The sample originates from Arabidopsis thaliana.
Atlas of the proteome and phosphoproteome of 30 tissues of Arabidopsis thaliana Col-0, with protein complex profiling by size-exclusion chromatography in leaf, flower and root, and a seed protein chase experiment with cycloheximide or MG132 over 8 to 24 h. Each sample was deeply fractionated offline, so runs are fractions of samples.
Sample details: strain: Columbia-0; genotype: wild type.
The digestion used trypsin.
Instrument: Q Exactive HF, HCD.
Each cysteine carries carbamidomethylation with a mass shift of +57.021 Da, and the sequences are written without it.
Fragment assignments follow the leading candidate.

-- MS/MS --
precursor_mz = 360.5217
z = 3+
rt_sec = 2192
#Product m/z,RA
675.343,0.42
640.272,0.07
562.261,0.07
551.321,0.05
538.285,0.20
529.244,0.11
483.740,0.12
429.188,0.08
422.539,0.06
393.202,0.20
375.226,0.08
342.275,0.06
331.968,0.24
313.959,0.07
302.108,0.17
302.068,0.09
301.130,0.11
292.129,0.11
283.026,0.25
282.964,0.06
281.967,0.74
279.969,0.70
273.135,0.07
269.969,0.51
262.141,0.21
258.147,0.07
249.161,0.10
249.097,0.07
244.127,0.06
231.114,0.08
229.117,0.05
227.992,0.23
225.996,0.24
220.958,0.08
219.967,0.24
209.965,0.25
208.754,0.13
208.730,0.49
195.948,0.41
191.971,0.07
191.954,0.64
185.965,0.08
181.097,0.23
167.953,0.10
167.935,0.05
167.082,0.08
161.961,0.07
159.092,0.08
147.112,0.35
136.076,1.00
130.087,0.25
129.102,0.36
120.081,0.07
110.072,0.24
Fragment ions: 147.112 is y1 +K, 262.141 is y2 +D, 375.226 is y3 +L, 538.285 is y4 +Y, 675.343 is y5 +H, 483.740 is y7++ +YQ, 129.102 is y1-H2O, 130.087 is y1-NH3, 244.127 is y2-H2O, 393.202 is y6-H2O++, 249.161 is a2, 429.188 is int. YQH, 529.244 is int. HYLD, 110.072 is H immonium, 136.076 is Y immonium
Call: IYQHYLDK
Match confidence: 99%
Modified residues: none
Calculated mass: 1078.5447 Da
Mass error: -1.4 ppm
Protein: Protein RER1A (RER1A, O48670)
Neutral mass: 1078.543 Da
Residues the ladder does not order: Y2-Q3